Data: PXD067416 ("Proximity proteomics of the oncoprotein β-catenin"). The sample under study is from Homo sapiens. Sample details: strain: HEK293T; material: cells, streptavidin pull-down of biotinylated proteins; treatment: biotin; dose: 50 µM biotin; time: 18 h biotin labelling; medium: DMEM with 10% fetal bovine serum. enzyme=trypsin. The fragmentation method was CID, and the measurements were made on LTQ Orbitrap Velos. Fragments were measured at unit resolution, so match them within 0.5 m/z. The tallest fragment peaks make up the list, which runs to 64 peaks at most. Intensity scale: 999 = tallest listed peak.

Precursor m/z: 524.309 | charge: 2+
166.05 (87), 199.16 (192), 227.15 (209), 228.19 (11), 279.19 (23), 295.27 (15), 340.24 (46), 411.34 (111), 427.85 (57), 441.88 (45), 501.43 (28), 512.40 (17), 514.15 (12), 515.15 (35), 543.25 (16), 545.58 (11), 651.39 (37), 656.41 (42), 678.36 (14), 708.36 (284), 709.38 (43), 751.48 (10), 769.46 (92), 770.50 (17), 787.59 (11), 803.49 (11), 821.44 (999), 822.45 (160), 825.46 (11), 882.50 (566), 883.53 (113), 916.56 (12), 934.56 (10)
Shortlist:
1. LIIGDKEIF (confidence 99%)
Elemental formula: C50H82N10O14; Theoretical neutral mass: 1046.6012 Da; Explained intensity: 91%; Cleavages seen: 5 of 8; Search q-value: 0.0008; Protein match: Bifunctional ligase/repressor BirA (birA, P06709); Peptide ends: one end was not made by the enzyme; Order taken from the database: D5-E7
Fragment matches: 166.05 y1, 279.19 y2, 651.39 y5, 708.36 y6, 821.44 y7, 411.34 y7^2, 227.15 b2, 340.24 b3, 769.46 b7, 882.50 b8, 441.88 b8^2, 916.56 y8-18, 751.48 b7-18, 199.16 a2, 709.38 y6+i, 770.50 b7+i, 822.45 y7+i, 883.53 b8+i